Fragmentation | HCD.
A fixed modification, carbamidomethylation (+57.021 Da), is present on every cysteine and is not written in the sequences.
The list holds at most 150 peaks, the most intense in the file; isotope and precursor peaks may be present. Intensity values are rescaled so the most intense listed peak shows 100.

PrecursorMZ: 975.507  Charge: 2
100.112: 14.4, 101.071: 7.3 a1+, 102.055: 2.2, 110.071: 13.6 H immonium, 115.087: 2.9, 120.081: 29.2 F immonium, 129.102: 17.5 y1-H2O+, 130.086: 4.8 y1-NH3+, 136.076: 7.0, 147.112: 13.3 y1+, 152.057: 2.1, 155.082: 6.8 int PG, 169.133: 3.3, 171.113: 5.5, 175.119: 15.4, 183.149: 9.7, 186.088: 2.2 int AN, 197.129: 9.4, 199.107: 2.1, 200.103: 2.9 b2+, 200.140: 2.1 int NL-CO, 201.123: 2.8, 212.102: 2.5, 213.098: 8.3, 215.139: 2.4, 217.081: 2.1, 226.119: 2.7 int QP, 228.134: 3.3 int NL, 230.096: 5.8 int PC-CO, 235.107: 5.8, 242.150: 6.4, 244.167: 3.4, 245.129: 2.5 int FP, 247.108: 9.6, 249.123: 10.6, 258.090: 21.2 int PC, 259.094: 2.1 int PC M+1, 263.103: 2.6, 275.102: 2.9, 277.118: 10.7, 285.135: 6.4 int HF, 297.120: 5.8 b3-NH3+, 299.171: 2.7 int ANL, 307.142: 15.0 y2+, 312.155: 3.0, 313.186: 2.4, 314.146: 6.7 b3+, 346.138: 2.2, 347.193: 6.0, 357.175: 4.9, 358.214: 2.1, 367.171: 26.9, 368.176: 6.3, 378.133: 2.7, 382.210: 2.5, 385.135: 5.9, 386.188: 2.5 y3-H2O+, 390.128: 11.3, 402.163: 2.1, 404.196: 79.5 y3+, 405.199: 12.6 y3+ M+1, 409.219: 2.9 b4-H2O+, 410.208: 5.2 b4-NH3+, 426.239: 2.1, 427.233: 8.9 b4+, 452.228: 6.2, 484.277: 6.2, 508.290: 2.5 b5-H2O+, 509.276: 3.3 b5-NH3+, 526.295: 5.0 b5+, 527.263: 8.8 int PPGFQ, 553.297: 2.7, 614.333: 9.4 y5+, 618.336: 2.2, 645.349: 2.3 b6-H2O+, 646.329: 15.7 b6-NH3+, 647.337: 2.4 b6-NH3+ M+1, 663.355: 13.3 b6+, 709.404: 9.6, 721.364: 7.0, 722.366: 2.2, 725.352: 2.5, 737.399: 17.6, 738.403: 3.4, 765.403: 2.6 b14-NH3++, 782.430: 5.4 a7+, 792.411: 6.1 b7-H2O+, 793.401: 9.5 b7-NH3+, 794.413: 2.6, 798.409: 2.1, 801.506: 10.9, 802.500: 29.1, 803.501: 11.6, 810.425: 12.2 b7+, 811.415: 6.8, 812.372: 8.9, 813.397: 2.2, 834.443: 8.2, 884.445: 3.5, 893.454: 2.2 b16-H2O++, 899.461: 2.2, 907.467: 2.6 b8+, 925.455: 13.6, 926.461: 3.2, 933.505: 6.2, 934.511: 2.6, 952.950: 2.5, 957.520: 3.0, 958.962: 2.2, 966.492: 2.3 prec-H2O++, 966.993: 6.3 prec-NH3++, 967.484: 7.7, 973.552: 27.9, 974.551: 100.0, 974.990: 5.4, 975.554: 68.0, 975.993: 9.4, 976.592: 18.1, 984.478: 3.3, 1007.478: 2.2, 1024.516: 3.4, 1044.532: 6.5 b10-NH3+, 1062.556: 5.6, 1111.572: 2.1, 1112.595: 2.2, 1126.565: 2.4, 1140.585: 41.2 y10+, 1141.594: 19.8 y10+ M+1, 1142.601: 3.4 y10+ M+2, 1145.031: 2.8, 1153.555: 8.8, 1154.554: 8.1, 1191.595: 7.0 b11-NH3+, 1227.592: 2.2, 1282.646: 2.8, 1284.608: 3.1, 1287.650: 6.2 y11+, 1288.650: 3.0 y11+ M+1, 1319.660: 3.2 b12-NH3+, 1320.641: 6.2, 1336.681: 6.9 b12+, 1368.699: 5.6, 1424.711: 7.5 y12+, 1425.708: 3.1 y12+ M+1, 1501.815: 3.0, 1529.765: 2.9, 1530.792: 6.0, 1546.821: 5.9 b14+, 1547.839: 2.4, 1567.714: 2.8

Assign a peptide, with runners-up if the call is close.
QANLVHFPPGFQPIPCK
Chance of being right: 0.99